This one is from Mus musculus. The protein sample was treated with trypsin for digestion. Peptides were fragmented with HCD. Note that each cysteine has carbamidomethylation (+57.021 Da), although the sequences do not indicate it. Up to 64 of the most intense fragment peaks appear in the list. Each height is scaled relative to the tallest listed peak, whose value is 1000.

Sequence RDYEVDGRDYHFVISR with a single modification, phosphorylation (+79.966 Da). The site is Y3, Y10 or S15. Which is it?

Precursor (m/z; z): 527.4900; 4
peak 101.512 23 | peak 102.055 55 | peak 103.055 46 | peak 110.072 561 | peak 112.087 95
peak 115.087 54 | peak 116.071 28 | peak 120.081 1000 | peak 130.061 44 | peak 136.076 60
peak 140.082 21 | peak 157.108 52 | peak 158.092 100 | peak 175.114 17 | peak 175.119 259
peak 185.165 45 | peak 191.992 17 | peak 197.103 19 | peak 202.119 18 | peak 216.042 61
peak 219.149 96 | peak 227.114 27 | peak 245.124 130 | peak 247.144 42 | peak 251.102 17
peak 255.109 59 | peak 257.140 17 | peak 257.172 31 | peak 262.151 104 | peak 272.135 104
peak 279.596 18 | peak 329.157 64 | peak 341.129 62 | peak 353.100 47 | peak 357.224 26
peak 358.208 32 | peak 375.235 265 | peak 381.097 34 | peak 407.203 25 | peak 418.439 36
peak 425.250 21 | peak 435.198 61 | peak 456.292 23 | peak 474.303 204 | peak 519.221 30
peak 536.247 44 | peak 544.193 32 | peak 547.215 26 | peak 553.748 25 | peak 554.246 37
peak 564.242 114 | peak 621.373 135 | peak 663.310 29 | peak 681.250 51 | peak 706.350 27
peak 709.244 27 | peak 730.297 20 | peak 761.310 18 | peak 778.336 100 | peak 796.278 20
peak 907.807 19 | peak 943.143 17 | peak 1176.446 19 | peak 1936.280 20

For y3 at 375.235, y4 at 474.303 and y5 at 621.373, Y10 gives a match and placement on S15 gives none. With the modification on Y10 there is a fit to b3 at 435.198, b4 at 564.242 and b6 at 778.336; with it on Y3 there is not. Assigned site Y10: RDYEVDGRDY(ph)HFVISR.

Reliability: 99%
Peak identities:
102.055  immonium E
110.072  immonium H
112.087  immonium R-17
120.081  immonium F
136.076  immonium Y
157.108  y1-18
158.092  y1-17
175.119  y1
216.042  immonium Y(ph)
219.149  int. FV-28
245.124  y2-17
247.144  int. FV
255.109  b2-17
262.151  y2
272.135  b2
329.157  int. DGR
353.100  int. Y(ph)H-28
357.224  y3-18
358.208  y3-17
375.235  y3
381.097  int. Y(ph)H
407.203  a3
435.198  b3
456.292  y4-18
474.303  y4
536.247  a4
547.215  b4-17
553.748  b9^2
564.242  b4
621.373  y5
663.310  b5
761.310  b6-17
778.336  b6